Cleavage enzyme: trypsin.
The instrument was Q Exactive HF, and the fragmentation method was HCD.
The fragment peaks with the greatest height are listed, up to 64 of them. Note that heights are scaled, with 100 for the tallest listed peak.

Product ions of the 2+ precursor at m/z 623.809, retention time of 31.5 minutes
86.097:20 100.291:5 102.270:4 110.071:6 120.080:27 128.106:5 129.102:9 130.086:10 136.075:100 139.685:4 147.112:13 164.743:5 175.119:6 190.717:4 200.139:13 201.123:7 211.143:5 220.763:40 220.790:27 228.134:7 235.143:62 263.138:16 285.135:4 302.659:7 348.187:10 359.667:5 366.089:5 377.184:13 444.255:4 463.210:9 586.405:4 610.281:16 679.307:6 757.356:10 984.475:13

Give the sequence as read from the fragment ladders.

For precursor m/z 623.809 and charge 2+: neutral mass 1245.603 Da.

The y-ion series, read from the C-terminus, with a start of 19.018 (water plus a proton):
y1 147.112: +128.094 = K
y3 348.187: +201.075 = a gap, perhaps N + S
y4 463.210: +115.023 = D
y5 610.281: +147.071 = F
y6 757.356: +147.075 = F
y8 984.475: +227.119 = a gap, perhaps A + R, or L/I + N, or Q + V
Step from the final y ion to the whole peptide (MH+): 262.14 = a gap, perhaps V + Y

b ladder, starting at 1.007 for a proton, read from the N-terminus:
b2 263.138: +262.131 = a gap, perhaps V + Y
b3 377.184: +114.046 = N

From b 377.184, y 757.356 and the neutral mass: 113.08 = L/I

Together the steps give [262.131]NLFFD[201.075]K, with each open stretch written as its mass. L stands for leucine or isoleucine, which have the same mass.

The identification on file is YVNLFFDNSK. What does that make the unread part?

262.131 = YV (calculated 262.132)
201.075 = NS (calculated 201.075)
Total: 1245.603 Da calculated, 1245.603 Da from the precursor.

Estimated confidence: 99%
Interpreted peaks: imm(L/I) (86.097), imm(F) (120.080), y1-H2O+ (129.102), y1-NH3+ (130.086), imm(Y) (136.075), y1+ (147.112), internal NL-CO (200.139), internal NL (228.134), a2+ (235.143), b2+ (263.138), y3+ (348.187), b3+ (377.184), y4+ (463.210), y5+ (610.281), y6+ (757.356), y8+ (984.475)